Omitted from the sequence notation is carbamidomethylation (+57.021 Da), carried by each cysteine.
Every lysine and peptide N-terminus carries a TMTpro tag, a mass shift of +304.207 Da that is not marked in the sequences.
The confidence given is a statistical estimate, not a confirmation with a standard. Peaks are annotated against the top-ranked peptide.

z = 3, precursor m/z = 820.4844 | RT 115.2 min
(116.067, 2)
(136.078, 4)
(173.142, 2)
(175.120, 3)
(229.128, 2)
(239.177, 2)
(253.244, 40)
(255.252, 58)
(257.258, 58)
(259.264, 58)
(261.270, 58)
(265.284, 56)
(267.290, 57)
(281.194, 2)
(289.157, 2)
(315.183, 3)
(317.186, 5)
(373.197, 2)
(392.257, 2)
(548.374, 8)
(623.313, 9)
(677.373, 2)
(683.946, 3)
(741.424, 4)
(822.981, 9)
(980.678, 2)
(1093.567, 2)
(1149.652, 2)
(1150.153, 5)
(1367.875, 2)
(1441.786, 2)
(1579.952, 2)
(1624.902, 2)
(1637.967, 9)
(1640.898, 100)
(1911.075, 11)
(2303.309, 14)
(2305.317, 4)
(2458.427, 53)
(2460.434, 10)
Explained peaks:
548.37 → y2
683.95 → y6²⁺
980.68 → y3
1093.57 → b8
Best match: SLDTASVDLCIKPK, 0.60

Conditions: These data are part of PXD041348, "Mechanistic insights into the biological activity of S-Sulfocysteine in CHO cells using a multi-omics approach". The sample originates from Cricetulus griseus. The sample: run type: fraction series; strain: CHO-K1 GS; material: cells; extract: tryptic peptides, high pH reversed-phase fraction; fraction: fraction 3. Proteins were digested with trypsin. Data were collected on timsTOF Pro.